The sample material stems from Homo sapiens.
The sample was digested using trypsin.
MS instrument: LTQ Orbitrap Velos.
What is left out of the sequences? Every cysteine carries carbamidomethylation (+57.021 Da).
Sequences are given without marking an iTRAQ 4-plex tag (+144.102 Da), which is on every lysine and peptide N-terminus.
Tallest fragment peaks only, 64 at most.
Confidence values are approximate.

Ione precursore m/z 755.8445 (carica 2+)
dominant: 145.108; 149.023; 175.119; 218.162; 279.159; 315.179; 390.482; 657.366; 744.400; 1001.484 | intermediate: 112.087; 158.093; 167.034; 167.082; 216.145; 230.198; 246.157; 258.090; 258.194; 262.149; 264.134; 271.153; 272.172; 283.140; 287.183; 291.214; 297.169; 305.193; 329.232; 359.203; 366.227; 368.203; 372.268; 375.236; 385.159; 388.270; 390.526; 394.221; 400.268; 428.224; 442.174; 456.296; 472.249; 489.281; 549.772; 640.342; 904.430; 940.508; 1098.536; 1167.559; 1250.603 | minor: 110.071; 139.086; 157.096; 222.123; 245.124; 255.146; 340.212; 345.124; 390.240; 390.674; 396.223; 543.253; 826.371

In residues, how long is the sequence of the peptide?
12 amino acid residues.

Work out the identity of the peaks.
y1+: 175.119
y2+: 262.149
y3+: 375.236
y4+: 489.281
y6+: 657.366
y7+: 744.400
y8+: 904.430
y9+: 1001.484
y10+: 1098.536
y10++: 549.772
b1+: 246.157
y1-NH3+: 158.093
y2-NH3+: 245.124
y4-NH3+: 472.249
y6-NH3+: 640.342
y11-H3PO4+: 1167.559
b2-H3PO4+: 315.179
a1+: 218.162
a2+: 385.159
internal PC: 258.090
internal PAN: 283.140
internal PCS: 345.124
internal PANL: 396.223
internal PPCS: 442.174
immonium R-NH3: 112.087
whole tag: 145.108

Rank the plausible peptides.
TS[Phospho]PPCSPANLSR - very high

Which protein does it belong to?
Choline-phosphate cytidylyltransferase A (PCYT1A, P49585), residues 342 to 353.

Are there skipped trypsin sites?
It has none.

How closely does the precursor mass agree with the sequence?
m/z calculated: 755.8457. Resulting error: -1.6 ppm.

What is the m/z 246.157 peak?
The annotation at m/z 246.157 is b1+, which stands for the first residue (T), charge 1+.